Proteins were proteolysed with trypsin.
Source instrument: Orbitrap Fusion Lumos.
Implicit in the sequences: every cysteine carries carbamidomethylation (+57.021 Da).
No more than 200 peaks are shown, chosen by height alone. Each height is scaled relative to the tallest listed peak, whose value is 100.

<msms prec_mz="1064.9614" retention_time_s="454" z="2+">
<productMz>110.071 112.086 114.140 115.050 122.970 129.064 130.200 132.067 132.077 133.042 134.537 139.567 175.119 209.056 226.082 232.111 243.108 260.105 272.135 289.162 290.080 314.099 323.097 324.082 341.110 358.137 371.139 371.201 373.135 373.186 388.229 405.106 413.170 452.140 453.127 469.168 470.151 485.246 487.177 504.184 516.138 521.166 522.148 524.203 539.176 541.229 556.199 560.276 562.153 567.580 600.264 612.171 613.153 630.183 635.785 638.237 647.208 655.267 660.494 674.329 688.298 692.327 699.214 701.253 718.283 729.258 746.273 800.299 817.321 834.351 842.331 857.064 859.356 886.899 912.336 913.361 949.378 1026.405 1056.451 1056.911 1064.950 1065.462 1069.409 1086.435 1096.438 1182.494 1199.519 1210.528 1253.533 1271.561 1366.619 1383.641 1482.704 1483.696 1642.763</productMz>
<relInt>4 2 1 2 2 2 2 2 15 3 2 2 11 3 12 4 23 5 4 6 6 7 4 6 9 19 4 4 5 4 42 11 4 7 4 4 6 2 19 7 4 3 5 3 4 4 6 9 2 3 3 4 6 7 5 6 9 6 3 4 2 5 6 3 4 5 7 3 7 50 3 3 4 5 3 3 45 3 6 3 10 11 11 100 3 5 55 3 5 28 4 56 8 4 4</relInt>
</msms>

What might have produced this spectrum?
NQDECVIALHDCNGDVNR
Conf.: very strong, 99%
Runners-up: none in contention

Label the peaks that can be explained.
110.071: imm. H; 112.086: imm. R-NH3; 133.042: imm. C(cam); 175.119: y1; 226.082: b2-NH3; 232.111: int. CV-CO; 243.108: b2; 260.105: int. CV; 272.135: y2-NH3; 289.162: y2; 290.080: int. EC; 341.110: b3-NH3; 358.137: b3; 371.201: y3-NH3; 373.135: int. QDE; 388.229: y3; 405.106: int. DEC; 469.168: b4-H2O; 470.151: b4-NH3; 485.246: y4-H2O; 487.177: b4; 560.276: y5; 600.264: y10^2+; 630.183: b5-NH3; 635.785: y11^2+; 647.208: b5; 674.329: y6; 692.327: y12^2+; 718.283: a6; 729.258: b6-NH3; 746.273: b6; 817.321: y7-NH3; 834.351: y7; 842.331: b7-NH3; 859.356: b7; 913.361: b8-NH3; 949.378: y8; 1056.451: p-NH3^2+; 1069.409: y9-NH3; 1086.435: y9; 1182.494: y10-NH3; 1199.519: y10; 1253.533: y11-NH3; 1366.619: y12-NH3; 1383.641: y12; 1482.704: y13; 1483.696: y13 isotope